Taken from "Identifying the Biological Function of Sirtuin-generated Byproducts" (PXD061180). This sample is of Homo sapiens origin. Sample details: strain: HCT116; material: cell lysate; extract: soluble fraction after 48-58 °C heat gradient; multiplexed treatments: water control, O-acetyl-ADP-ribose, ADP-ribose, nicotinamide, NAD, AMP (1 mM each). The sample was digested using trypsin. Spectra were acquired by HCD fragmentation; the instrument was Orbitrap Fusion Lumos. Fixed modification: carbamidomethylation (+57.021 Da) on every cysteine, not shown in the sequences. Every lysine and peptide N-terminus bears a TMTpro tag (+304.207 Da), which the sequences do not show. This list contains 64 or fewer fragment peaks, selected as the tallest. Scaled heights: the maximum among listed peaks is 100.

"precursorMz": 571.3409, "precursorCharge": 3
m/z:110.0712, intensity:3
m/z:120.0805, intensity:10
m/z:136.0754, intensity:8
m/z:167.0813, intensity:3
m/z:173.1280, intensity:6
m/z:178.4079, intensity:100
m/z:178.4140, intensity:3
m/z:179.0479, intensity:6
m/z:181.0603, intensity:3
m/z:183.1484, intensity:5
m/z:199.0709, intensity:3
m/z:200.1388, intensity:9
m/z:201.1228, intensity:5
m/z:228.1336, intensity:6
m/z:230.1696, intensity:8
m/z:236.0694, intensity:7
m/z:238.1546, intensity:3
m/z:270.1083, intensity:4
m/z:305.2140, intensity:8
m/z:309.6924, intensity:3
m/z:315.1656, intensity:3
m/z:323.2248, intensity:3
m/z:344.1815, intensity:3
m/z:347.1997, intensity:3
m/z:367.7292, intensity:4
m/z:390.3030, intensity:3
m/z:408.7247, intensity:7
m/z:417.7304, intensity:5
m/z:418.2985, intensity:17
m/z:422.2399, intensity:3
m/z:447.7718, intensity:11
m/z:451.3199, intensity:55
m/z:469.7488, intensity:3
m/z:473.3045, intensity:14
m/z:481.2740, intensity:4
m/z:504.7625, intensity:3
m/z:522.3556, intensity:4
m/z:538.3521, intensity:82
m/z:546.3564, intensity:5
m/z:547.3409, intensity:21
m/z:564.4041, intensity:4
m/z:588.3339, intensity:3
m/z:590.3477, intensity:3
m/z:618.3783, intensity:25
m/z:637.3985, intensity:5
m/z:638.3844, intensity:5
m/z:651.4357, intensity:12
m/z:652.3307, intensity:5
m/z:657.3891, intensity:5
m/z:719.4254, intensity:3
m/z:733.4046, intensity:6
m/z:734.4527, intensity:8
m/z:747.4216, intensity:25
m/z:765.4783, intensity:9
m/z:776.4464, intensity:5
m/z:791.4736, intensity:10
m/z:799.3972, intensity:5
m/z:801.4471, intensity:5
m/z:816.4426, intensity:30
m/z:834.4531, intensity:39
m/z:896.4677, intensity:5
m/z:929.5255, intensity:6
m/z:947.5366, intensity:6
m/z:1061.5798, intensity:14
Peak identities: internal-SL-CO = 173.1280, internal-LN-CO = 200.1388, internal-SL = 201.1228, internal-LN = 228.1336, cleaved tag = 305.2140, internal-SLN = 315.1656, a1 = 390.3030, b1 = 418.2985, y1 = 451.3199, y2 = 538.3521, b2 = 547.3409, b3 = 618.3783, y3 = 651.4357, a4 = 719.4254, b4 = 747.4216, y4 = 765.4783, b5-H2O = 816.4426, b5 = 834.4531, b6-H2O = 929.5255, b6 = 947.5366, b7 = 1061.5798
Rank 1: LEAESLNISK
Confidence in the match: 99%
Mods: only the fixed ones | Formula: C63[13C]14H132N14[15N]4O24 | Bond coverage: 9 of 9 | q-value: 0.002 | Protein: Nck-associated protein 5-like (NCKAP5L, Q9HCH0) | Order not fixed by the main ion series: none